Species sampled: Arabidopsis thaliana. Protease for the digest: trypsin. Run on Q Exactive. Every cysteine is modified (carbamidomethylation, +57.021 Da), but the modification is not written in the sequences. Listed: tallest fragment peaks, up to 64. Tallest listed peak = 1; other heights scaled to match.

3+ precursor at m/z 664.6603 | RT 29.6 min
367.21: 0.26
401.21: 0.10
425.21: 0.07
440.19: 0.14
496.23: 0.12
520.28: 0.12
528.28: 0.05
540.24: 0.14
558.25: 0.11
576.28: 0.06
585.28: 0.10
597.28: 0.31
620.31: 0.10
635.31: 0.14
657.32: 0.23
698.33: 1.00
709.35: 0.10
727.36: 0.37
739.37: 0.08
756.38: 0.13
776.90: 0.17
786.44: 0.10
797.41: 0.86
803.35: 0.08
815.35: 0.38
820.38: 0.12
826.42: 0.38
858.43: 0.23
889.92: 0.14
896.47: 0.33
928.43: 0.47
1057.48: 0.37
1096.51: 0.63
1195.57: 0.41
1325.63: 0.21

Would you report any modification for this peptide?
Nope.

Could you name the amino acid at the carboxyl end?
Lysine, i.e. K.

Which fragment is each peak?
y4 at 496.23; y5 at 597.28; y6 at 698.33; y7 at 797.41; y8 at 896.47; y12 at 1325.63; y13^2 at 727.36; y14^2 at 776.90; y15^2 at 858.43; b9 at 1096.51; b10 at 1195.57; b9-NH3^2 at 540.24; EYVK internal at 520.28

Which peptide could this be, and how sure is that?
FEYVKEDGQVVTTEYGK (secure, 99%)

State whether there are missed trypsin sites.
After K5; 1 in total.